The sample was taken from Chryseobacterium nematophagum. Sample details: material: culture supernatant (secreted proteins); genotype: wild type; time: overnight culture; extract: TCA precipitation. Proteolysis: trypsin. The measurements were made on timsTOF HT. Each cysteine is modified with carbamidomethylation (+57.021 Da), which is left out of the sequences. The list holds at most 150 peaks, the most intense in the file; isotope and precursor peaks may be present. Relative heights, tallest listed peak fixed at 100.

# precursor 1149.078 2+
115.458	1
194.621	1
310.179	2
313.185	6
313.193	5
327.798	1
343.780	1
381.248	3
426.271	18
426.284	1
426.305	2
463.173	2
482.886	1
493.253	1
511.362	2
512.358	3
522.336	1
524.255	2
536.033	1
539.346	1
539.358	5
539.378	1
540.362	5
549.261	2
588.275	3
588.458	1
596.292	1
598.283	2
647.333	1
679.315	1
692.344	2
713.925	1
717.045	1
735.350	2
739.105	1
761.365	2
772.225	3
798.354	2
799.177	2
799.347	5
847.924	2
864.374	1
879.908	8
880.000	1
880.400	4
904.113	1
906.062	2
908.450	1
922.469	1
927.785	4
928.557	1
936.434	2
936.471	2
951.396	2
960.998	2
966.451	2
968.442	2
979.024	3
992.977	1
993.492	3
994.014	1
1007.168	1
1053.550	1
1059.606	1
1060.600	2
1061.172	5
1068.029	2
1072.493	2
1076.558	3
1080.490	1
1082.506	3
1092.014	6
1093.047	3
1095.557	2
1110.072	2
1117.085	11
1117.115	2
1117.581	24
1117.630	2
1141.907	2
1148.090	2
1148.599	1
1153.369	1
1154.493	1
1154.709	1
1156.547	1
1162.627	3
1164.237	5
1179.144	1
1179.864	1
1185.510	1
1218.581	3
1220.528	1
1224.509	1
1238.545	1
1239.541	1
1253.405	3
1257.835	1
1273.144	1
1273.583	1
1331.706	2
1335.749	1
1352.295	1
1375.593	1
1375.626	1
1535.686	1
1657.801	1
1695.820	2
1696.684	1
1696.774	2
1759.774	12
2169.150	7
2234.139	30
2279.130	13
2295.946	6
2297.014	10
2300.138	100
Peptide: NVVLIPQSAHGTNPASAAM[Oxidation]AGM[Oxidation]K
Assignment confidence: 90%
PTMs: oxidation on M19 and oxidation on M22
Calculated mass: 2296.1304 Da
Share of listed intensity explained: 22%
Cleavages seen: 8 of 22
Residues whose order the peaks leave open: N1-V3, P6-A9, G11-T12, P14-A15, S16-K23
Peaks accounted for:
  798.35 y8
  966.45 y10 +PA
  1080.49 y11 +N
  1238.55 y13 +GT
  1375.63 y14 +H
  879.91 y18(2+)
  936.43 y19(2+) +I
  992.98 y20(2+) +L
  313.19 b3 +NVV
  426.27 b4 +L
  539.36 b5 +I
  1059.61 b10
  1331.71 b13 +GTN
  1220.53 y13-H2O
  679.32 y14-H2O(2+)
  522.34 b5-NH3
  993.49 b21-H2O(2+)
  511.36 a5
  1117.09 prec-CH4SO(2+)
  1117.58 prec-CH4SO(2+) iso1
  1239.54 y13 iso1